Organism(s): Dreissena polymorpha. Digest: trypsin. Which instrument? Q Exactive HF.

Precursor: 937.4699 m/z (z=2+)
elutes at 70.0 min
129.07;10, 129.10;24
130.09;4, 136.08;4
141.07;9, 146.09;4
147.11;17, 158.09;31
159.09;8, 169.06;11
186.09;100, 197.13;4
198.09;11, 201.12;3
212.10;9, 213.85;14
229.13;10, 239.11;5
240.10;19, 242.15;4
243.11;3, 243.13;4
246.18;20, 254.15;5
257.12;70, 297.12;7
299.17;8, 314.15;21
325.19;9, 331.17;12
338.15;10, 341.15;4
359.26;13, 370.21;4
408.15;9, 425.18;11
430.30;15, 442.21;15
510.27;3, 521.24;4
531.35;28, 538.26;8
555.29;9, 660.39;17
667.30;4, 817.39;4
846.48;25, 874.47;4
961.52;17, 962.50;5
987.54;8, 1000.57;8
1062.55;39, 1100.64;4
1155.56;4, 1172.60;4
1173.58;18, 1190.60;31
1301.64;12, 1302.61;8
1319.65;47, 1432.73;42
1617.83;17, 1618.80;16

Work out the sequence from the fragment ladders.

The neutral mass of the precursor (m/z 937.4699, 2+) is 1872.925 Da.

y ladder as read from the C-terminus, with water plus a proton (19.018) as the base:
y1 147.11: +128.09 = K
y2 246.18: +99.07 = V
y3 359.26: +113.08 = L/I
y4 430.30: +71.04 = A
y5 531.35: +101.05 = T
y6 660.39: +129.04 = E
y7 846.48: +186.09 = W
y9 1062.55: +216.07 = possibly D + T, or E + S
y10 1190.60: +128.05 = Q
y11 1319.65: +129.05 = E
y12 1432.73: +113.08 = L/I
Remainder from the last y ion to MH+: 441.20 = a gap (residues unknown)

The b series is read from the N-terminus and starts from a proton (1.007):
b2 186.09: +185.08 = possibly A + N, or G + Q
b3 257.12: +71.03 = A
b4 314.15: +57.03 = G
b5 442.21: +128.06 = Q
b6 555.29: +113.08 = L/I

Result: (185.08 Da)AGQLEQ(216.07 Da)WETALVK, incomplete where a mass is shown. Leu and Ile weigh the same, so both are written L.

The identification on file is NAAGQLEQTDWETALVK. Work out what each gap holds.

Gap 185.08 -> NA (185.080)
Gap 216.07 -> TD (216.075)
Whole peptide: calculated 1872.922 Da, measured 1872.925.

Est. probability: 0.99
Fragment annotation: 186.09 (b2), 257.12 (b3), 1319.65 (y11), 1432.73 (y12), 1062.55 (y9), 1190.60 (y10), 158.09 (a2), 531.35 (y5), 846.48 (y7), 129.10 (y1-H2O), 314.15 (b4), 246.18 (y2), 240.10 (b3-NH3), 1173.58 (y10-NH3), 147.11 (y1), 660.39 (y6), 442.21 (b5), 430.30 (y4), 359.26 (y3), 1301.64 (y11-H2O), 169.06 (b2-NH3), 425.18 (b5-NH3), 229.13 (a3), 129.07 (AG internal), 555.29 (b6), 538.26 (b6-NH3), 159.09 (imm(W)), 1302.61 (y11-NH3), 299.17 (GQL internal), 297.12 (b4-NH3), 239.11 (b3-H2O), 130.09 (y1-NH3), 243.13 (LE internal), 242.15 (QL internal), 370.21 (AGQL internal), 1172.60 (y10-H2O), 667.30 (b7-NH3)